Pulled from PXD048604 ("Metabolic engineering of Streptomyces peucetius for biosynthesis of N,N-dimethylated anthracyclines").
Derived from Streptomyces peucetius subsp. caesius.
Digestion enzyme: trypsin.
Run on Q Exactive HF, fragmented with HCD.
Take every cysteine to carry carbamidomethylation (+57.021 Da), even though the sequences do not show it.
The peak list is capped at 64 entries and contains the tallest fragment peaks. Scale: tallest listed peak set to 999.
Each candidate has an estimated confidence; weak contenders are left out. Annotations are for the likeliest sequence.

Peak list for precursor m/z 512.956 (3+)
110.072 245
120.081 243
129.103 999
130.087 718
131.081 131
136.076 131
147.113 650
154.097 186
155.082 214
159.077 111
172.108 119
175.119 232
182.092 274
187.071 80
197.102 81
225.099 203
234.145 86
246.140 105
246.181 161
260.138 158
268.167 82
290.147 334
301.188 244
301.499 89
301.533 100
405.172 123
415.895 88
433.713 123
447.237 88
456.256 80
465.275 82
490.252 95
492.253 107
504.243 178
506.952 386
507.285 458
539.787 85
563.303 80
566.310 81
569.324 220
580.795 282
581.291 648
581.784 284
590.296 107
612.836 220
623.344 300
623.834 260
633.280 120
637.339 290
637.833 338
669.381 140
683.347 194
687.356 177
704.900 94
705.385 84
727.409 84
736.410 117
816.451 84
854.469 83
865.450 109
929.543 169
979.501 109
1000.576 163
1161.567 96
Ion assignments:
m/z 147.113: y1
m/z 246.181: y2
m/z 816.451: y7
m/z 929.543: y8
m/z 465.275: y8++
m/z 1000.576: y9
m/z 569.324: y10++
m/z 612.836: y11++
m/z 669.381: y12++
m/z 704.900: y13++
m/z 129.103: y1-H2O
m/z 130.087: y1-NH3
m/z 182.092: b2-H2O
m/z 260.138: b5-H2O++
m/z 1161.567: b11-NH3
m/z 580.795: b11-H2O++
m/z 581.291: b11-NH3++
m/z 637.339: b12-H2O++
m/z 637.833: b12-NH3++
m/z 687.356: b13-NH3++
m/z 172.108: a2
m/z 506.952: parent-H2O+++
m/z 507.285: parent-NH3+++
m/z 159.077: internal EG-CO
m/z 187.071: internal EG
m/z 197.102: internal SH-CO
m/z 225.099: internal SH
m/z 456.256: internal AIDR
m/z 110.072: Imm-H
Potential peptides:
1. QAISHAIDREGIVK 0.99
Molecular formula: C66H113N21O21 | Monoisotopic mass: 1535.8420 Da | Share of listed intensity explained: 60% | Bond coverage: 9 of 13 | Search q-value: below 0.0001 | Neutral mass: 1535.846 Da